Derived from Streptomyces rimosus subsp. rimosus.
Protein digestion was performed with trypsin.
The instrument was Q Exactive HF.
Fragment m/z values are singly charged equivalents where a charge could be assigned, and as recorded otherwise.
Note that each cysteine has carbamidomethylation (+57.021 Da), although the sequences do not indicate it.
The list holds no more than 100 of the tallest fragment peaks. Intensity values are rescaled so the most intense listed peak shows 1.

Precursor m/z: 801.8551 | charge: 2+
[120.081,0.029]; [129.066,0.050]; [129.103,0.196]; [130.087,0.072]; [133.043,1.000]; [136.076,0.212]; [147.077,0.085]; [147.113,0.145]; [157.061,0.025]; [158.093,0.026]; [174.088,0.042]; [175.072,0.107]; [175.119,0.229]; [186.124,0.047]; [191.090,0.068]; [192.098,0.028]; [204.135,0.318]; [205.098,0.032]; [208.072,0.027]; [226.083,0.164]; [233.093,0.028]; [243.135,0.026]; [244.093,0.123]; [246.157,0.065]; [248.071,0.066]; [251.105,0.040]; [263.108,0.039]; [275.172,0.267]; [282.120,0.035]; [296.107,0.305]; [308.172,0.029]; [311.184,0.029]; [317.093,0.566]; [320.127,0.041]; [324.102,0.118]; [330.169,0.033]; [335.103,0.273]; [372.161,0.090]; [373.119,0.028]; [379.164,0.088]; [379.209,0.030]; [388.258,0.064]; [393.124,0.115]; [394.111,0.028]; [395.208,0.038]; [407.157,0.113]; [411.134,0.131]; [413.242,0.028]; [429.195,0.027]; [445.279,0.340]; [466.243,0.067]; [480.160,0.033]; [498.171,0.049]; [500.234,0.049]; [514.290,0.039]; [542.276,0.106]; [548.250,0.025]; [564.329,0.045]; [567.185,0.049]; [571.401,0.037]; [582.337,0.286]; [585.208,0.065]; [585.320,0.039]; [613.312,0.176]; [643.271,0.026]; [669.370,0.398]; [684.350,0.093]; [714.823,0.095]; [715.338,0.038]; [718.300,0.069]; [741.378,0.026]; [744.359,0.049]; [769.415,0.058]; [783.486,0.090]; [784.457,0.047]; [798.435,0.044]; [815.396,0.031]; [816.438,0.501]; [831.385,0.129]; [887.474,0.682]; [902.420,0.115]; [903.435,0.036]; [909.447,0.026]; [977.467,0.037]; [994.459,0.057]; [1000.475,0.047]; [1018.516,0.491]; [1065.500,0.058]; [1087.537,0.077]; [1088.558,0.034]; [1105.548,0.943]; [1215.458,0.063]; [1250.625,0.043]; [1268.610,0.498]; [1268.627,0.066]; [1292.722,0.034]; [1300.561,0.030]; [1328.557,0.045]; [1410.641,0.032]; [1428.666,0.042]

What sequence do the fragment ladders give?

Precursor at m/z 801.8551 and 2+, hence neutral mass 1601.696 Da.

We read the y series from the C-terminus, starting from water plus a proton (19.018):
y1 147.113: +128.095 = K
y2 204.135: +57.022 = G
y3 275.172: +71.037 = A
y4 388.258: +113.086 = L/I
y5 445.279: +57.021 = G
y6 582.337: +137.058 = H
y7 669.370: +87.033 = S
y8 816.438: +147.068 = F
y9 887.474: +71.036 = A
y10 1018.516: +131.042 = M
y11 1105.548: +87.032 = S
y12 1268.610: +163.062 = Y
Going from the last y ion to the whole peptide (MH+): 334.09 = an unread stretch

b ions in order from the N-terminus, measured from a proton (1.007):
b2 175.072: +174.065 = tentatively S + S
b3 335.103: +160.031 = C(+57.02)
b4 498.171: +163.068 = Y
b 1215.458: +717.287 = an unread stretch

Putting the steps together: [gap 174.065]CYSMAFSHGLAGK. This is not a full sequence. Read L as L or I.

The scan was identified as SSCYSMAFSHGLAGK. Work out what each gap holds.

- SS: calculated 174.064, observed 174.065
The peptide's calculated mass is 1601.697 Da.

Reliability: 99%
Explained peaks: [(120.081, "imm. F"), (129.066, "int(AG)"), (129.103, "y1-H2O"), (130.087, "y1-NH3"), (133.043, "imm. C(cam)"), (136.076, "imm. Y"), (147.077, "a2"), (147.113, "y1"), (157.061, "b2-H2O"), (175.072, "b2"), (186.124, "y2-H2O"), (204.135, "y2"), (233.093, "int(YS-H2O)"), (248.071, "int(SC)"), (251.105, "int(YS)"), (275.172, "y3"), (282.120, "int(SHG)"), (296.107, "int(CY-CO)"), (308.172, "int(HGL)"), (317.093, "b3-H2O"), (324.102, "int(CY)"), (335.103, "b3"), (379.209, "int(HGLA)"), (388.258, "y4"), (393.124, "int(SCY-H2O)"), (395.208, "int(SHGL)"), (411.134, "int(SCY)"), (445.279, "y5"), (480.160, "b4-H2O"), (498.171, "b4"), (567.185, "b5-H2O"), (582.337, "y6"), (669.370, "y7"), (714.823, "y13++"), (798.435, "y8-H2O"), (816.438, "y8"), (887.474, "y9"), (1018.516, "y10"), (1087.537, "y11-H2O"), (1105.548, "y11"), (1215.458, "b11"), (1268.610, "y12"), (1410.641, "y13-H2O")]